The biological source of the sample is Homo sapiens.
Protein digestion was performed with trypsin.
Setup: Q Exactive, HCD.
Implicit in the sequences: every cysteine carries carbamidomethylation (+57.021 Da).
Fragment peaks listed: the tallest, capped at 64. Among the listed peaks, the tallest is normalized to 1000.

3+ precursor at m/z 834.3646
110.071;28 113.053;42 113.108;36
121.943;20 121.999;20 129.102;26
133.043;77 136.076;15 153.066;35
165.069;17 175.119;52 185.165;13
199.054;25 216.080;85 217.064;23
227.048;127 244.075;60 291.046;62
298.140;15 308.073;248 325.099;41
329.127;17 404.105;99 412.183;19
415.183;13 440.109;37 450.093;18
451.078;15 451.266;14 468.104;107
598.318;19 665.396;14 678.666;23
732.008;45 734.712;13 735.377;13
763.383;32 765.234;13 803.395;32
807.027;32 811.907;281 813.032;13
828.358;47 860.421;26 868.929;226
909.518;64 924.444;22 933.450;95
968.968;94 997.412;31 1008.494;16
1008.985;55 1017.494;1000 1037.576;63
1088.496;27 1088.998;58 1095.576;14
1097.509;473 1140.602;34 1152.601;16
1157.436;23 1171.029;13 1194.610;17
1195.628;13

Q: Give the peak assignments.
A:
m/z 133.04: a1
m/z 136.08: immonium Y
m/z 175.12: y1
m/z 244.08: b2-CH4SO
m/z 298.14: internal PAE
m/z 308.07: b2
m/z 329.13: internal CPA
m/z 404.11: b3-CH4SO
m/z 412.18: internal PAEN
m/z 440.11: a3
m/z 450.09: b3-H2O
m/z 451.27: y3
m/z 468.10: b3
m/z 665.40: y5
m/z 678.67: y17^3
m/z 732.01: y18^3
m/z 763.38: y12^2
m/z 765.23: b6
m/z 803.40: y13-NH3^2
m/z 811.91: y13^2
m/z 813.03: p-CH4SO^3
m/z 828.36: p-H2O^3
m/z 860.42: y14-NH3^2
m/z 868.93: y14^2
m/z 909.52: y7
m/z 924.44: y15-H2O^2
m/z 933.45: y15^2
m/z 968.97: y16^2
m/z 1008.49: y17-H2O^2
m/z 1008.99: y17-NH3^2
m/z 1017.49: y17^2
m/z 1037.58: y8
m/z 1088.50: y18-H2O^2
m/z 1089.00: y18-NH3^2
m/z 1097.51: y18^2
m/z 1152.60: y9
m/z 1171.03: y19^2

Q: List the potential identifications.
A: CM[+15.9949]CPAENPGCRDQPFTILYR (confidence 0.99)